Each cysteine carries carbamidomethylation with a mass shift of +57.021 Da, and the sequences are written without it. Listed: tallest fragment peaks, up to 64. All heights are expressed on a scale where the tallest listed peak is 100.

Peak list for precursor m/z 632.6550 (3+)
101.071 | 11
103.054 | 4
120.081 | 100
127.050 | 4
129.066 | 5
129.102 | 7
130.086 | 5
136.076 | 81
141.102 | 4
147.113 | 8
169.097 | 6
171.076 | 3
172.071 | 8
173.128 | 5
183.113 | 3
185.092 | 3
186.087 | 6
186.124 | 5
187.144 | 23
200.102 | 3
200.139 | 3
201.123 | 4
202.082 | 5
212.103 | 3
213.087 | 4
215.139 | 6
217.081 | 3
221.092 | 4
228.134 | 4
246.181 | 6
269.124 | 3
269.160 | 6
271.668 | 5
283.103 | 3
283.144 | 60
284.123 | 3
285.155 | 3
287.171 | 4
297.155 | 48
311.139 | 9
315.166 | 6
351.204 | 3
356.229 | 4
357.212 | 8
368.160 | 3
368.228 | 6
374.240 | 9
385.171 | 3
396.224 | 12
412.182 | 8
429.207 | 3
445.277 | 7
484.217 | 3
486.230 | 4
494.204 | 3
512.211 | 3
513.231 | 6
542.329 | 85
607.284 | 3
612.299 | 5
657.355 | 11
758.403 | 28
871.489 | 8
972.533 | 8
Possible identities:
1) FYGGSLNGQTITDPAQVK	0.99
Modified residues: none | Intensity explained: 91% | Bond coverage: 12 of 17 | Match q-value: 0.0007 | From protein: Photosystem II CP47 reaction center protein (psbB, P31094) | Species: Synechococcus elongatus | Neutral mass: 1894.943 Da | Peptide ends: one end was not made by the enzyme
Marked peaks:
120.081 → immonium F
542.329 → y(5)
136.076 → immonium Y
283.144 → a(2)
297.155 → PAQ internal
758.403 → y(7)
187.144 → TI-CO internal
396.224 → PAQV internal
101.071 → immonium Q
657.355 → y(6)
311.139 → b(2)
374.240 → y(3)
972.533 → y(9)
147.113 → y(1)
412.182 → DPAQ internal
357.212 → y(3)-NH3
871.489 → y(8)
172.071 → NG internal
129.102 → y(1)-H2O
445.277 → y(4)
246.181 → y(2)
186.087 → GQ internal
169.097 → PA internal
215.139 → TI internal
315.166 → SLN internal
202.082 → GGS internal
271.668 → y(5) 2+
130.086 → y(1)-NH3
173.128 → SL-CO internal
356.229 → y(3)-H2O
228.134 → LN internal
221.092 → YG internal
213.087 → DP internal
201.123 → SL internal
141.102 → PA-CO internal
607.284 → b(6)-H2O
512.211 → b(5)
285.155 → LNG internal
284.123 → DPA internal
385.171 → TDPA internal
185.092 → DP-CO internal
494.204 → b(5)-H2O
217.081 → TD internal
368.160 → b(3)
484.217 → a(5)
183.113 → SL-H2O internal
200.139 → LN-CO internal
200.102 → AQ internal

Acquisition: Organism of origin: Synechococcus elongatus PCC 7942 = FACHB-805. Conditions of this sample: strain: PCC 7942; material: isolated thylakoid membranes; genotype: wild type; medium: BG11; treatment: growth light (40 µmol photons m-2 s-1); time: 14 days. The protease here was trypsin. The instrument used was Q Exactive.